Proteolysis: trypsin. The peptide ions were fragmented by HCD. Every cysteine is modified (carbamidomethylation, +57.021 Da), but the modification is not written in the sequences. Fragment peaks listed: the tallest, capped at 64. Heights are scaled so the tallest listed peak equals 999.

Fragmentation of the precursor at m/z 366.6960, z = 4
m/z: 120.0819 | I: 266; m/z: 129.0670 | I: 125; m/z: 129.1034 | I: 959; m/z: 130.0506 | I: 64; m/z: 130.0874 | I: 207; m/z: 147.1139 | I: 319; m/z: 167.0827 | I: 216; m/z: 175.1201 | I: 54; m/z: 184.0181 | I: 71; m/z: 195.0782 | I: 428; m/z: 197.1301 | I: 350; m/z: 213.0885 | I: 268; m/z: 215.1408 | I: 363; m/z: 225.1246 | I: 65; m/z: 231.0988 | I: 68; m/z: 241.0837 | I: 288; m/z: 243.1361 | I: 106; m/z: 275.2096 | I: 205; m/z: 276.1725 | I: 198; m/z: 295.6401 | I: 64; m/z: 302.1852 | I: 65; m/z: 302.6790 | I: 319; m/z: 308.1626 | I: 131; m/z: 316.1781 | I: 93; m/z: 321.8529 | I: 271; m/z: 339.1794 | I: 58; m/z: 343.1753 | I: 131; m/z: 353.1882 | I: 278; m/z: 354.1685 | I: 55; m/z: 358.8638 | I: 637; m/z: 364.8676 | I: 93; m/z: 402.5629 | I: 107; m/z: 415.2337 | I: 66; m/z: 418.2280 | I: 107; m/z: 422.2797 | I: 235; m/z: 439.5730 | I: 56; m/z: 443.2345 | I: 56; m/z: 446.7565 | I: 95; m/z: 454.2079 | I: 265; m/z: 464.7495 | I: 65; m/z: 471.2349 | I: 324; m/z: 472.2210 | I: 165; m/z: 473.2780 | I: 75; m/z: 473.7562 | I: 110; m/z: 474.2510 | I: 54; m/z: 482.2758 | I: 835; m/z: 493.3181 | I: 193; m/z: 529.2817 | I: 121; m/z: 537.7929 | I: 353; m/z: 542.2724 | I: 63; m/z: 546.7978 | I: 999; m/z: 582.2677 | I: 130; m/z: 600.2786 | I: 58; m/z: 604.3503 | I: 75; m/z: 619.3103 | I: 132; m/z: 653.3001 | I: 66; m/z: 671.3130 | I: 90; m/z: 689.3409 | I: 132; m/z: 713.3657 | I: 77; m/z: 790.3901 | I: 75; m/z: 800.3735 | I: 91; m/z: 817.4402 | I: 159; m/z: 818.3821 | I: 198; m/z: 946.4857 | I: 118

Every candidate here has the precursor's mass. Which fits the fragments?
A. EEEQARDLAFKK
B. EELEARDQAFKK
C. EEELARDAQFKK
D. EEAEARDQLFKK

The answer is B, EELEARDQAFKK.

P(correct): 99%
Peak labels: imm. F = 120.0819, y1-H2O = 129.1034, y1-NH3 = 130.0874, y1 = 147.1139, int. EL-CO = 215.1408, int. EL-H2O = 225.1246, a2 = 231.0988, b2-H2O = 241.0837, int. EL = 243.1361, y2 = 275.2096, int. FK = 276.1725, y5-NH3++ = 302.6790, y8+++ = 321.8529, int. ARD = 343.1753, b3-H2O = 354.1685, y9+++ = 364.8676, y10+++ = 402.5629, y3 = 422.2797, y7++ = 446.7565, int. ARDQ = 471.2349, int. EARD = 472.2210, y8++ = 482.2758, y4 = 493.3181, y9-H2O++ = 537.7929, y9++ = 546.7978, y5-NH3 = 604.3503